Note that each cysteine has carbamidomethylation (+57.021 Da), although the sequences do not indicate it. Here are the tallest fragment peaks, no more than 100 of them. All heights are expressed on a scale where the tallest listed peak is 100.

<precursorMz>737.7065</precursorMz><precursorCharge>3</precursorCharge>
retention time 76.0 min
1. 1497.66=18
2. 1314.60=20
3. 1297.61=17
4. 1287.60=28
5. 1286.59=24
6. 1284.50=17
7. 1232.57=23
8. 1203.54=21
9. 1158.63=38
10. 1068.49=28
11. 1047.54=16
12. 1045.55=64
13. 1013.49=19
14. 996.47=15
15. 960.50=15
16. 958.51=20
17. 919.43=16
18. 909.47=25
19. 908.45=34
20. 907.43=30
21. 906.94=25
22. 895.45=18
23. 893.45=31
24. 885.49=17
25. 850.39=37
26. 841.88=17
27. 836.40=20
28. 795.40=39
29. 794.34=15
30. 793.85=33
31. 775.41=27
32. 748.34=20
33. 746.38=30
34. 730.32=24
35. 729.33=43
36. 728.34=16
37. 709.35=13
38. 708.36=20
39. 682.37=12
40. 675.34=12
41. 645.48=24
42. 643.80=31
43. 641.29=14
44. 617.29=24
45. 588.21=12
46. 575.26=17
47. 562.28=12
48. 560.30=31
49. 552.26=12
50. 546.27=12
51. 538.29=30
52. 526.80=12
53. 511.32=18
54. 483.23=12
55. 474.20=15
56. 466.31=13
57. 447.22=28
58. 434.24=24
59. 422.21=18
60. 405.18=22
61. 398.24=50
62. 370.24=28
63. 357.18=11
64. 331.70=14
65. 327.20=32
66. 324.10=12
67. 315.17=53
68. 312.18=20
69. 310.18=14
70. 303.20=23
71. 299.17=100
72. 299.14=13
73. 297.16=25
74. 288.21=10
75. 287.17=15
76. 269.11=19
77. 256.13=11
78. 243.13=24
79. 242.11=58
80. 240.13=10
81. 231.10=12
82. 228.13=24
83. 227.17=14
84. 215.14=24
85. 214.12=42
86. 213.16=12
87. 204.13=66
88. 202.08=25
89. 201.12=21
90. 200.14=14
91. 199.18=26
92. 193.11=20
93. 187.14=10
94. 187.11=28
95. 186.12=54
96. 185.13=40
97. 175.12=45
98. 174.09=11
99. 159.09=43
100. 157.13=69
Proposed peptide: AINVLLEGNPDTHSWEMVGK as its M+1 isotope - 0.90
Modified residues: none
Theoretical neutral mass: 2209.0838 Da
Precursor neutral mass: 2210.098 Da (M+1 peak)
Explained peaks:
157.13: a2
159.09: immonium W
185.13: b2
186.12: y2-H2O
187.11: y2-NH3
204.13: y2
299.17: b3
303.20: y3
327.20: int(INV)
370.24: a4
398.24: b4
434.24: y4
511.32: b5
643.80: y11++
729.33: y13++
793.85: y14++
836.40: y7
841.88: y15-NH3++
850.39: y15++
906.94: y16++
1013.49: y18++
1286.59: y11
1287.60: y11 isotope

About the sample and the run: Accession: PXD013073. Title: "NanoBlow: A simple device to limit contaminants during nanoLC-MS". Species sampled: Mus musculus. Recorded for this sample: material: brain tryptic digest; dose: 100 ng peptide injected. The protease used was trypsin. How were the spectra acquired? On Q Exactive, using HCD.